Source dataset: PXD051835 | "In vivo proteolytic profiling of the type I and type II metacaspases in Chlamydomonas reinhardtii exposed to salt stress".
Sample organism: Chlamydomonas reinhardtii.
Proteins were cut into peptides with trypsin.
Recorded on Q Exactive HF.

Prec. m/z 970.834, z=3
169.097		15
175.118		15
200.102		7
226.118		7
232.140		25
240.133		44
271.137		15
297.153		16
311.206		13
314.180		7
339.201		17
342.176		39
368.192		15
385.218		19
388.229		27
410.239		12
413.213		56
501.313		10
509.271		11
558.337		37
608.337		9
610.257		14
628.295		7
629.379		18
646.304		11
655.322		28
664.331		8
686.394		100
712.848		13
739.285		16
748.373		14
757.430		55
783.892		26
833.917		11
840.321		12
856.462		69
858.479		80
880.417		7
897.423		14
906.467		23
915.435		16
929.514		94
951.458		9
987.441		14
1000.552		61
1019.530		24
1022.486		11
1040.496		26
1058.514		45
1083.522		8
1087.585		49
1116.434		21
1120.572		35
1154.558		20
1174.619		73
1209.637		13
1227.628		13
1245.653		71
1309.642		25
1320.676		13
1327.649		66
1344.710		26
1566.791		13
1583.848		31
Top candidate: AAGAAAPTTTSSAPTAPAAVASSAATAGAGLGVGR, 0.99
Modifications: none
Bond coverage: 20 of 34
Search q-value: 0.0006
Source protein: GrpE protein homolog (CHLRE_14g632000v5, A0A2K3CYR7)
Residues: 1040-1074
Organism: Chlamydomonas reinhardtii
Annotated peaks: 175.118 [y1], 232.140 [y2], 388.229 [y4], 501.313 [y5], 558.337 [y6], 686.394 [y8], 757.430 [y9], 858.479 [y10], 929.514 [y11], 1000.552 [y12], 1087.585 [y13], 1174.619 [y14], 1245.653 [y15], 1344.710 [y16], 1583.848 [y19], 1320.676 [y31²⁺], 200.102 [b3], 271.137 [b4], 342.176 [b5], 413.213 [b6], 1058.514 [b13], 1327.649 [b16], 314.180 [y3-NH3], 1040.496 [b13-H2O], 1309.642 [b16-H2O], 385.218 [a6], 169.097 [AP internal], 240.133 [AAP internal], 339.201 [PAAV internal], 410.239 [PAAVA internal], 509.271 [PTAPAA internal]